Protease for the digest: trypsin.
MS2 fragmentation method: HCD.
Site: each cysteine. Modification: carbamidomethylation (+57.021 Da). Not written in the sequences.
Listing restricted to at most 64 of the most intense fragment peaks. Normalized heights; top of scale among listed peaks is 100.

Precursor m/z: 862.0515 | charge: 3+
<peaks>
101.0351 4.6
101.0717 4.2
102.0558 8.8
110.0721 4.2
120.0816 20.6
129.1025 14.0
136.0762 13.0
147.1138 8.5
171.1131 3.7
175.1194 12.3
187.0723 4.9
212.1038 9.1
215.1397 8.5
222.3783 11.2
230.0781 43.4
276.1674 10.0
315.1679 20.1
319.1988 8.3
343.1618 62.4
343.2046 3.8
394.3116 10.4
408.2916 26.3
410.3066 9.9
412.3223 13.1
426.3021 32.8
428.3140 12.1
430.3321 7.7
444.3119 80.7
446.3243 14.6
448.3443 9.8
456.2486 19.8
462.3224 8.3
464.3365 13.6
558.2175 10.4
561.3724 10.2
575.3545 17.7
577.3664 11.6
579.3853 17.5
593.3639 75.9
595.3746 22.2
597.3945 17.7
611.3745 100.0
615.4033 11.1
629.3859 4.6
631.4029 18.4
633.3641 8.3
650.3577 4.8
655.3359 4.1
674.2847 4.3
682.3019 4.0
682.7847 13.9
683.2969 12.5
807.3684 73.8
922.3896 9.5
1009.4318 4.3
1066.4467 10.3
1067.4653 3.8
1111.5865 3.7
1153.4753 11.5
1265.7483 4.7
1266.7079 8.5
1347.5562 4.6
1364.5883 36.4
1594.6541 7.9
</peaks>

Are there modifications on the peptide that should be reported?
Yes, it is modified: carbamylation on the N-terminus.

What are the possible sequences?
[Carbamyl]-GELLGCFGLTEPNSGSDPSSMETR (prob. 99%)

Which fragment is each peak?
m/z 807.3684: y7
m/z 343.1618: b3
m/z 230.0781: b2
m/z 1364.5883: y13
m/z 120.0816: immonium F
m/z 315.1679: a3
m/z 456.2486: b4
m/z 682.7847: y13++
m/z 175.1194: y1
m/z 1153.4753: y11
m/z 558.2175: internal PNSGSD
m/z 1066.4467: y10
m/z 276.1674: y2
m/z 922.3896: y8
m/z 102.0558: immonium E
m/z 1594.6541: y15
m/z 101.0351: b1
m/z 1347.5562: y13-NH3
m/z 1009.4318: y9
m/z 674.2847: y13-NH3++